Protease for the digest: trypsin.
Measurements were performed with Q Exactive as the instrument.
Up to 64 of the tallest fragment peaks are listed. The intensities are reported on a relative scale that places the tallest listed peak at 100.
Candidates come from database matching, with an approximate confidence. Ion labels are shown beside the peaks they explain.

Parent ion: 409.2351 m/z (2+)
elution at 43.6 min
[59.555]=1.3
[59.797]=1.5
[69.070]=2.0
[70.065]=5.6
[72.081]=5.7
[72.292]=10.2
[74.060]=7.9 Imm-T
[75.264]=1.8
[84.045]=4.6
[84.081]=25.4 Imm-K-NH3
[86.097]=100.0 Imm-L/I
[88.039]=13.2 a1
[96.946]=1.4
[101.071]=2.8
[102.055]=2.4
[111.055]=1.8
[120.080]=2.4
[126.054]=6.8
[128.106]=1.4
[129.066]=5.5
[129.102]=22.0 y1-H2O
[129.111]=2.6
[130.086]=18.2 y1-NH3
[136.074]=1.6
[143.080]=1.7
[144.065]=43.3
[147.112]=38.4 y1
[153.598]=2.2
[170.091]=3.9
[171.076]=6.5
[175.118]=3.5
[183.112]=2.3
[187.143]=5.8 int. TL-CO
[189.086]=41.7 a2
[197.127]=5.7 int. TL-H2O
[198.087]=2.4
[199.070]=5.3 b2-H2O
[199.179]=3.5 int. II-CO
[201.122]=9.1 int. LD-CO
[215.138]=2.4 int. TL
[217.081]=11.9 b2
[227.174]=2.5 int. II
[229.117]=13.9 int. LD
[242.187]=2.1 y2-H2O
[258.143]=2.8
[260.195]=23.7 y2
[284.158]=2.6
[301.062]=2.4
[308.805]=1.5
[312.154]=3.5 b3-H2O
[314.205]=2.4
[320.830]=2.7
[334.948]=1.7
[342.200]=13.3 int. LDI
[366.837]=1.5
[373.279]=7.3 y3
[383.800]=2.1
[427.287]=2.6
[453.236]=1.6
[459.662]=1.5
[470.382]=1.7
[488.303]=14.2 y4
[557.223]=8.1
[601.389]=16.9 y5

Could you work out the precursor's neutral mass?
Computed: 816.456 Da. Method: (m/z − 1.00728) × 2.

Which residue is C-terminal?
That is lysine (K).

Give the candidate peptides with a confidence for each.
DTLDIIK
ID confidence: 0.98